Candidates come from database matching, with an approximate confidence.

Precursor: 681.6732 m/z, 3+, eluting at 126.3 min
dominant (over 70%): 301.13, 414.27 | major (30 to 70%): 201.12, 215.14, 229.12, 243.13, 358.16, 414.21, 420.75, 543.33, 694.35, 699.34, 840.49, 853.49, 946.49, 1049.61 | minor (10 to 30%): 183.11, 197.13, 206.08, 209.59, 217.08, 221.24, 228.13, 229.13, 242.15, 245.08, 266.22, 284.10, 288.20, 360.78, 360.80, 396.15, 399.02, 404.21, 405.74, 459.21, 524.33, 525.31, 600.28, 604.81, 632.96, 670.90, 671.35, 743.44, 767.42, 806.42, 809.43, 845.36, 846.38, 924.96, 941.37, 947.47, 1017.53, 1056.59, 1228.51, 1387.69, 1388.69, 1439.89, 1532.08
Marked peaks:
543.33  y4
809.43  y6 +EH
946.49  y7 +H
1017.53  y8 +A
1387.69  y11 +PSW
694.35  y11++
229.12  b2 +ID
358.16  b3 +E
201.12  a2
1388.69  y11 isotope
Peptide call: IDEINAPSWAHEHPWLK, 0.90
Calculated monoisotopic mass: 2042.0010 Da
Precursor error: -1.6 ppm
Bonds covered: 7 of 16
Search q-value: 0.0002
Taxon: Chlorobaculum tepidum
Precursor neutral mass: 2041.998 Da
Likely interfering peptide: YHIEGVMGPDEFHEELPGSGKPGLK (4+, m/z 681.58): b2 301.13, b3 414.21, y4 414.27, b5 600.28, b6 699.34, y8 743.44, y9 840.49

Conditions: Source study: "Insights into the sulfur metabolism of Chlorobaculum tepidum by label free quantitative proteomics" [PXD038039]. Sample species: Chlorobaculum tepidum TLS. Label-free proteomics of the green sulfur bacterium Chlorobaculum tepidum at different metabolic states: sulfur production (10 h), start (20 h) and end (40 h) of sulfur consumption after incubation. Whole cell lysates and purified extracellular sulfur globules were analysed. The sample: material: whole cell lysate; time: 20 hours post incubation. Digestion was done with trypsin. Which fragmentation method? HCD.